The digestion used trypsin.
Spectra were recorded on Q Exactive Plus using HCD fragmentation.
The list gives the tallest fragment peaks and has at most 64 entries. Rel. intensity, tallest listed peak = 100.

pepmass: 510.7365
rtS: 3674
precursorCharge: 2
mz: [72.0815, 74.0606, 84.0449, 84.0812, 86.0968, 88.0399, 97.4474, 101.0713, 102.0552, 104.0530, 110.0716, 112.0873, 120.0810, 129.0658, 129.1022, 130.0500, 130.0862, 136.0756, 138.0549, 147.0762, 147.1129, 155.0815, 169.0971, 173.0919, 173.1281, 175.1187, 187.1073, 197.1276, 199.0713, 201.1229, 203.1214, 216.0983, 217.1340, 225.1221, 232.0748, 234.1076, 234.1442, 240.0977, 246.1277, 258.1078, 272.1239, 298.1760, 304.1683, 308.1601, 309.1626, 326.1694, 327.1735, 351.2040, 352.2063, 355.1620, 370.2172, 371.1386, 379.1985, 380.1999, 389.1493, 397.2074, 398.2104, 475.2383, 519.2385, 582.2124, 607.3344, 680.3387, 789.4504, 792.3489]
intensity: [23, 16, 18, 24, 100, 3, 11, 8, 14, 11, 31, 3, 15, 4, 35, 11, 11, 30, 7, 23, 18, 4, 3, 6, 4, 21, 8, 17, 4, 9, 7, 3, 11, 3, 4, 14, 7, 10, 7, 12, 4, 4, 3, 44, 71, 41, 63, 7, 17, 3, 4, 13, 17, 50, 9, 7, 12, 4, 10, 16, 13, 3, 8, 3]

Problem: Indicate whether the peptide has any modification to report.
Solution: No reportable modification.

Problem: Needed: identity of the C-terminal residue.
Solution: Glutamine (Q)

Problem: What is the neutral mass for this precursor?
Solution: 1019.458 Da, calculated as (m/z − 1.00728) × 2.

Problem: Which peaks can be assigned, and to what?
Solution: 147.0762 [y1], 234.1076 [y2], 519.2385 [y5], 258.1078 [b2], 389.1493 [b3], 129.0658 [y1-H2O], 130.0500 [y1-NH3], 216.0983 [y2-H2O], 240.0977 [b2-H2O], 371.1386 [b3-H2O], 102.0552 [a1], 298.1760 [LPS internal], 74.0606 [immonium T], 84.0449 [immonium E-H2O], 86.0968 [immonium L/I], 101.0713 [immonium Q], 104.0530 [immonium M]

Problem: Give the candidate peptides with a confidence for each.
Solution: EQMLPSTSQ (prob. 98%)

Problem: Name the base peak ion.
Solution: m/z 86.0968: immonium L/I, the immonium ion of leucine or isoleucine.